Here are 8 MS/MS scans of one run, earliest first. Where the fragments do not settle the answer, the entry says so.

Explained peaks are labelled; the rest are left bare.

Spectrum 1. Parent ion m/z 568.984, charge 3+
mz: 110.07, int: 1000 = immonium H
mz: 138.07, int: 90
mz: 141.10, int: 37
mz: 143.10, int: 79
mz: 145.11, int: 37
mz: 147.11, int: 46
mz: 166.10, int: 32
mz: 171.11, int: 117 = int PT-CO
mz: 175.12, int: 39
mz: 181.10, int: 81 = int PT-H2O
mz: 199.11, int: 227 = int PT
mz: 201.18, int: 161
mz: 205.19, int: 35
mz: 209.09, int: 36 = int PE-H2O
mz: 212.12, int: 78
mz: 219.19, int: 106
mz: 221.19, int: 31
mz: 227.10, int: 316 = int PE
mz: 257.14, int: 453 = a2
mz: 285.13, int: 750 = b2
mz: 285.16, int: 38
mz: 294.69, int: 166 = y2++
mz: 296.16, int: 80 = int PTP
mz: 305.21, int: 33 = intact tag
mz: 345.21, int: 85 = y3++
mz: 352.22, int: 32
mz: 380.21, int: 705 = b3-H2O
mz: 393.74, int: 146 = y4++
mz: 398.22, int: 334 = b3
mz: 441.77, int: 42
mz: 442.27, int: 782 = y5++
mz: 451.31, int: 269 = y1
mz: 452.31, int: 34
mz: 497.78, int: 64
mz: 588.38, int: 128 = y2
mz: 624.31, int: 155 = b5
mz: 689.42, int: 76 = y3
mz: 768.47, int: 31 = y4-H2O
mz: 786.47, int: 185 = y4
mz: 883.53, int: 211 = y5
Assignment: HFIPEPTPPTHK[iTRAQ8plex] [secure, 99%]
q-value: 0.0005
Taxon: Ctenopharyngodon idella

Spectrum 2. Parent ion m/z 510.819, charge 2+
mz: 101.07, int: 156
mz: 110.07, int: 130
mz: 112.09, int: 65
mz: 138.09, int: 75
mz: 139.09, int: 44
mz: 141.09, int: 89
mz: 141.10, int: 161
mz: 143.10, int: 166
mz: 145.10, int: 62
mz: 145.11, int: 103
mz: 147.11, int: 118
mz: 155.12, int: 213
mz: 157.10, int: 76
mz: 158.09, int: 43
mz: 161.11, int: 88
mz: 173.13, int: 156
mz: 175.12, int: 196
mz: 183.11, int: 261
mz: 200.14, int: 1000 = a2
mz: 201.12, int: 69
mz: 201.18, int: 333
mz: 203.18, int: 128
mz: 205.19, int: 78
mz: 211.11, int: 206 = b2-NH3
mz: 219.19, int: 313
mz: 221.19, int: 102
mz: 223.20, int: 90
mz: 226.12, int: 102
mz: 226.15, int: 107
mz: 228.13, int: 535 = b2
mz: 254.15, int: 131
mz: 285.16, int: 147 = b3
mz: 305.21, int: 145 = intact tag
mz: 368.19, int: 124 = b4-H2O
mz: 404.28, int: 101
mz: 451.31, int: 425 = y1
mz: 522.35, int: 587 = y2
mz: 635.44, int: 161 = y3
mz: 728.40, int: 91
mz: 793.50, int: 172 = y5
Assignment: NLGTIAK[iTRAQ8plex] [secure, 98%]
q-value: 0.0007
Taxon: Ctenopharyngodon idella

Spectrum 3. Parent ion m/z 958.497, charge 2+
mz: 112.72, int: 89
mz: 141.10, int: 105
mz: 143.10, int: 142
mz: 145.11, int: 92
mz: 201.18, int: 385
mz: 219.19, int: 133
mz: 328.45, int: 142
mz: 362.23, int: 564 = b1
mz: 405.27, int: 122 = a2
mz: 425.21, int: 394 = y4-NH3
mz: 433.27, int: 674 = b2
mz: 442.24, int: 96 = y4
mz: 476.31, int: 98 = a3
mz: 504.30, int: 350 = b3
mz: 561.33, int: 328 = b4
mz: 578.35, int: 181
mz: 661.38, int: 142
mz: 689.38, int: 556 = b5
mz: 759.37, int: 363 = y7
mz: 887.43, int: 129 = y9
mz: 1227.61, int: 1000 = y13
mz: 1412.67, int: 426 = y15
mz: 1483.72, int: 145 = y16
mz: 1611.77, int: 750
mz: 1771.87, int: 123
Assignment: [iTRAQ8plex]-GAAGQP[Oxidation]GVAGAP[Oxidation]GFP[Oxidation]GPR [outside chance, 35%]

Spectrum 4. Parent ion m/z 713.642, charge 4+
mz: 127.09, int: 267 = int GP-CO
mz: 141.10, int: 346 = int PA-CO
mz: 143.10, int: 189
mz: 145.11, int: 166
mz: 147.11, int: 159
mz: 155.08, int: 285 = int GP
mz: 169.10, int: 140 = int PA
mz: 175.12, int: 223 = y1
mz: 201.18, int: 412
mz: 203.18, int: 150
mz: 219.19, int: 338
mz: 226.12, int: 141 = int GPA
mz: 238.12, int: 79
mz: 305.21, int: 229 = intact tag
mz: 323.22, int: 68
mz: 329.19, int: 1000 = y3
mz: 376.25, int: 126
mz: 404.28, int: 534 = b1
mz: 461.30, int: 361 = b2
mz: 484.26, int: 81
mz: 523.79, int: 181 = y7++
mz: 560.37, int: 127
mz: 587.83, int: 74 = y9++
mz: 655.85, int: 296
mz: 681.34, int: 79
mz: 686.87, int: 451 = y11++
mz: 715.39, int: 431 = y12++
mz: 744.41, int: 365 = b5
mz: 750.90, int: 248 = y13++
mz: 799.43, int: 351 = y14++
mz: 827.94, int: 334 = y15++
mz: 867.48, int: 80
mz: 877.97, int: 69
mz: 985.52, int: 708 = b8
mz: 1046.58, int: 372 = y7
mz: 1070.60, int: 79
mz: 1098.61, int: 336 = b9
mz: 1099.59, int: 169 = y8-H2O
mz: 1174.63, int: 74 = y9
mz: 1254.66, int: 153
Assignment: [iTRAQ8plex]-VGP[Oxidation]P[Oxidation]GPSGIVGPAGPTGAP[Oxidation]GK[iTRAQ8plex]DGPR [favoured, 70%]

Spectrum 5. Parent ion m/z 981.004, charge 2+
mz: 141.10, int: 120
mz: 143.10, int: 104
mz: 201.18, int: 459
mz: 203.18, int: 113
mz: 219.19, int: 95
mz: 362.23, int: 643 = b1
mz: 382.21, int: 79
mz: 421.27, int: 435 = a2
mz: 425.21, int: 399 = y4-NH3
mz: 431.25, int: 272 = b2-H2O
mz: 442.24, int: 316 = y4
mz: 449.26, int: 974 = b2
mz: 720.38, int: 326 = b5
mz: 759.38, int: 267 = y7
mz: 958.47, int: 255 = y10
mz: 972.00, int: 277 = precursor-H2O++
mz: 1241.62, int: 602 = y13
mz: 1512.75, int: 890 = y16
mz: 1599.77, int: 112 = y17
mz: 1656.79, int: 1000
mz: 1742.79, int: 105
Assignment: [iTRAQ8plex]-GSP[Oxidation]GTP[Oxidation]GIAGAP[Oxidation]GFP[Oxidation]GPR [outside chance, 35%]

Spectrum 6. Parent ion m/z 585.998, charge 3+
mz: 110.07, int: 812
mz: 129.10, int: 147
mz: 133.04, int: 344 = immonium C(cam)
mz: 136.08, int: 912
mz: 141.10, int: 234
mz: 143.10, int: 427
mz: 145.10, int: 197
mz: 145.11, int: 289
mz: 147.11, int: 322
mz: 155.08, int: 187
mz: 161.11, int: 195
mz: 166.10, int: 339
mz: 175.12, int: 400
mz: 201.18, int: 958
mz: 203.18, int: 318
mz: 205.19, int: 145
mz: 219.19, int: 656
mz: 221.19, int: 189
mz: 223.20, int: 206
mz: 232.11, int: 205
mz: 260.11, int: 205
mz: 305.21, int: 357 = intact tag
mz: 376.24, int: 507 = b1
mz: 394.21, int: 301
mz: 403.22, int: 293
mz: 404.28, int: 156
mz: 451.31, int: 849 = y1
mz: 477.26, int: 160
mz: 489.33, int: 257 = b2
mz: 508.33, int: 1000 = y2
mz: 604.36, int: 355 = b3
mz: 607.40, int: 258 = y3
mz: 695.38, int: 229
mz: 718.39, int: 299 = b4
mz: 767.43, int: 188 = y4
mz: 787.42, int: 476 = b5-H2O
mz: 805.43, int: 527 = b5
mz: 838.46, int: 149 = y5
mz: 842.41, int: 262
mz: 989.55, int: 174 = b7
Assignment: [iTRAQ8plex]-ALN[Deamidated]NSLAC[Carbamidomethyl]VGK[iTRAQ8plex] [secure, 98%]
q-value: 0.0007
Taxon: Ctenopharyngodon idella

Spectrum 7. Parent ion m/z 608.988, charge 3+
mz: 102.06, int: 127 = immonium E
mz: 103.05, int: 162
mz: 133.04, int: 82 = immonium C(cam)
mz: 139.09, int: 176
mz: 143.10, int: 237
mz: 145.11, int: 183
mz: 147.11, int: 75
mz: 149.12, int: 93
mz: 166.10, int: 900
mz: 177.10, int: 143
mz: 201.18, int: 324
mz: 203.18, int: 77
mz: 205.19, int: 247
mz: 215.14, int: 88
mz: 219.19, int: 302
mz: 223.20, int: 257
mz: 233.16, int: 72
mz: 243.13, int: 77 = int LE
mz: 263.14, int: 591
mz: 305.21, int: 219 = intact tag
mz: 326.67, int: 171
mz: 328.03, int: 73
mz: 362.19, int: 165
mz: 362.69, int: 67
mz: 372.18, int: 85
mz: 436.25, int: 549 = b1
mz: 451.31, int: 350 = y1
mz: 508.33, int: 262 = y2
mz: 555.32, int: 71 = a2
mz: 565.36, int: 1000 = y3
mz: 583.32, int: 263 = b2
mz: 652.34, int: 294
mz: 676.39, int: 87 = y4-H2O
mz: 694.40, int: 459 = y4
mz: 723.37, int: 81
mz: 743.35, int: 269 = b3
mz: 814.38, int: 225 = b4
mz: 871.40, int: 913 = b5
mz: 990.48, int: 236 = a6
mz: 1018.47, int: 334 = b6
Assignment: [iTRAQ8plex]-MFC[Carbamidomethyl]AGFLEGGK[iTRAQ8plex] [secure, 99%]
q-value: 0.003
Taxon: Ctenopharyngodon idella

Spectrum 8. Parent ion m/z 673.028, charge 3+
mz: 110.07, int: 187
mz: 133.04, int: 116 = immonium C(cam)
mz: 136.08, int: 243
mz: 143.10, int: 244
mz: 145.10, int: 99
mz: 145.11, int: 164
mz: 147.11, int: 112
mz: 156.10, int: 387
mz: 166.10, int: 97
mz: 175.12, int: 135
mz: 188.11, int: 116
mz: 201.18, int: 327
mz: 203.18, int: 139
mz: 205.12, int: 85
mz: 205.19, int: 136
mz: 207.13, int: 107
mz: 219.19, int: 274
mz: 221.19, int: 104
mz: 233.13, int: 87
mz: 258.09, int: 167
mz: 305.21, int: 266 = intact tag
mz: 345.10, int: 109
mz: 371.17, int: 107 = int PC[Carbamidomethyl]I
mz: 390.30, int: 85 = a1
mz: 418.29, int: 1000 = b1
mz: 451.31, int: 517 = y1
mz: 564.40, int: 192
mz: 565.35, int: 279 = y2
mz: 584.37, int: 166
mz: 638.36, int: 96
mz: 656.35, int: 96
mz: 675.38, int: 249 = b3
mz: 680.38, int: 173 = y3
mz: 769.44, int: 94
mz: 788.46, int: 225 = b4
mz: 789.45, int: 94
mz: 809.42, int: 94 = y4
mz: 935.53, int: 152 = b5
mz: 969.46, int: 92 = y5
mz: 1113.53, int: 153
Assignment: [iTRAQ8plex]-LPC[Carbamidomethyl]IFIC[Carbamidomethyl]EN[Deamidated]NK[iTRAQ8plex] [probable, 95%] / [iTRAQ8plex]-LPC[Carbamidomethyl]IFIC[Carbamidomethyl]ENN[Deamidated]K[iTRAQ8plex] [outside chance, 5%]
Too few site-determining ions to place the modification firmly.
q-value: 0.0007
Taxon: Ctenopharyngodon idella

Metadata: Sample species: Ctenopharyngodon idella. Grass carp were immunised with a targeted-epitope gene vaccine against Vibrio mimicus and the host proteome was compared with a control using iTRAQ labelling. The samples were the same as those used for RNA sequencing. Protein extraction, trypsin digestion, iTRAQ 8-plex labelling (119, 121), strong cation exchange fractionation into 12 fractions, C18 desalting, nano-LC-MS/MS. The proteins were cleaved with trypsin. The instrument was Q Exactive.